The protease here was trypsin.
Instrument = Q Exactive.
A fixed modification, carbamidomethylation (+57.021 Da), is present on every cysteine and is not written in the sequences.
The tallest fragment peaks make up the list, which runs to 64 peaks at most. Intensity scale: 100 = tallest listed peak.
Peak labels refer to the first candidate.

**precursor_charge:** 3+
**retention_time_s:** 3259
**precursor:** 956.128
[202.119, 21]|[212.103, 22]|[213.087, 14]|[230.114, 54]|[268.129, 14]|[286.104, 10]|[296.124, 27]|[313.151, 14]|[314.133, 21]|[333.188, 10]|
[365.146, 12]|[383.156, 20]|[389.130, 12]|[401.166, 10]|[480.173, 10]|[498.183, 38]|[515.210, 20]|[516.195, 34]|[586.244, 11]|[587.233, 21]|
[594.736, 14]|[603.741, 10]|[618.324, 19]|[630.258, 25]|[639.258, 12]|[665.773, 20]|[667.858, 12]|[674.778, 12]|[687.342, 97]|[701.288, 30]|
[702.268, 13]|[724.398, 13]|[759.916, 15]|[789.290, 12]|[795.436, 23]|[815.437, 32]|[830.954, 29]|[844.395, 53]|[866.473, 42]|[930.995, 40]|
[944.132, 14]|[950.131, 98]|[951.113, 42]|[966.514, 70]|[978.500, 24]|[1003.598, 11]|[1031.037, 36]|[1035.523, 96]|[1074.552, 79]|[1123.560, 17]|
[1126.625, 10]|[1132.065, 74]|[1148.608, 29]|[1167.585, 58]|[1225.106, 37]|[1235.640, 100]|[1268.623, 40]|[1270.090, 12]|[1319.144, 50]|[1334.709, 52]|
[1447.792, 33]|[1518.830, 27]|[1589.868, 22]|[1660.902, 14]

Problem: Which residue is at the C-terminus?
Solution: R, that is, arginine.

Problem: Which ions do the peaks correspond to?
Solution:
| m/z | ion |
|---|---|
| 333.188 | y3 |
| 687.342 | y6 |
| 815.437 | y7 |
| 978.500 | y8 |
| 1035.523 | y9 |
| 1148.608 | y10 |
| 1235.640 | y11 |
| 618.324 | y11^2 |
| 1334.709 | y12 |
| 667.858 | y12^2 |
| 1447.792 | y13 |
| 724.398 | y13^2 |
| 1518.830 | y14 |
| 759.916 | y14^2 |
| 1589.868 | y15 |
| 795.436 | y15^2 |
| 1660.902 | y16 |
| 830.954 | y16^2 |
| 866.473 | y17^2 |
| 930.995 | y18^2 |
| 966.514 | y19^2 |
| 1031.037 | y20^2 |
| 1074.552 | y21^2 |
| 1132.065 | y22^2 |
| 1167.585 | y23^2 |
| 1225.106 | y24^2 |
| 1268.623 | y25^2 |
| 1319.144 | y26^2 |
| 230.114 | b2 |
| 1123.560 | y22-17^2 |
| 212.103 | b2-18 |
| 213.087 | b2-17 |
| 313.151 | b3-18 |
| 314.133 | b3-17 |
| 401.166 | b4-17 |
| 515.210 | b5-18 |
| 516.195 | b5-17 |
| 586.244 | b6-18 |
| 587.233 | b6-17 |
| 789.290 | b8-17 |
| 202.119 | a2 |
| 950.131 | p-18^3 |
| 389.130 | int(SDAD) |

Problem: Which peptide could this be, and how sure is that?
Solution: QTTSDADSEAEAAAALVSLGYKPQEASR
Confidence: secure
Alternatives: none found